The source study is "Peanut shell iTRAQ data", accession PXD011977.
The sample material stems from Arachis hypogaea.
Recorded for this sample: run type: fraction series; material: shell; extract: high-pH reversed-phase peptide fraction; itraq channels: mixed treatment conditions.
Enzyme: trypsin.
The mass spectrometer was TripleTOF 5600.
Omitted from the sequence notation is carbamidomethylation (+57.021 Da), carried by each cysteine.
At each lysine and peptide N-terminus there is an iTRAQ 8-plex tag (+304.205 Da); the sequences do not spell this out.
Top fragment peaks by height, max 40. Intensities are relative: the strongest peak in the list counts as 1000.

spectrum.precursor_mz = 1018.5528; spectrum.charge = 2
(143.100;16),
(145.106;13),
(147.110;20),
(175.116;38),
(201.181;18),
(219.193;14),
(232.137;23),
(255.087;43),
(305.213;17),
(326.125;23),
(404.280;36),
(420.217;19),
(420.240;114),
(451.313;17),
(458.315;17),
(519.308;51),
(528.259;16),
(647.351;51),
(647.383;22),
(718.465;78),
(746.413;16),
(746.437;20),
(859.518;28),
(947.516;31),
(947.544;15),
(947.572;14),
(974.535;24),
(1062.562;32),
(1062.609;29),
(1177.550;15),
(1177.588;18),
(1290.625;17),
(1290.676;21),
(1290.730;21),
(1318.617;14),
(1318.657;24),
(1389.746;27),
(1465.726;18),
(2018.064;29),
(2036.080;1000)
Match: DVQVLDDNDFILIGR
Conf.: 0.99
Formula: C83[13C]7H146N23[15N]O29; Precursor error: +0.9 ppm; Share of listed intensity explained: 27%; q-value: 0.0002; Protein: 4-hydroxy-tetrahydrodipicolinate synthase (Ahy_B04g071744, A0A444ZLG2); Observed mass: 2035.091 Da; Order not fixed by the main ion series: N8-D9
Matched peaks: 175.12 y1 +R | 232.14 y2 +G | 458.32 y4 +LI | 718.47 y6 +FI | 947.54 y8 +ND | 1062.56 y9 +D | 1177.59 y10 +D | 1290.68 y11 +L | 1389.75 y12 +V | 420.24 b1 +D | 519.31 b2 +V | 746.44 b4 +QV | 859.52 b5 +L | 974.54 b6 +D | 1318.66 b9 +DND | 1465.73 b10 +F | 305.21 cleaved tag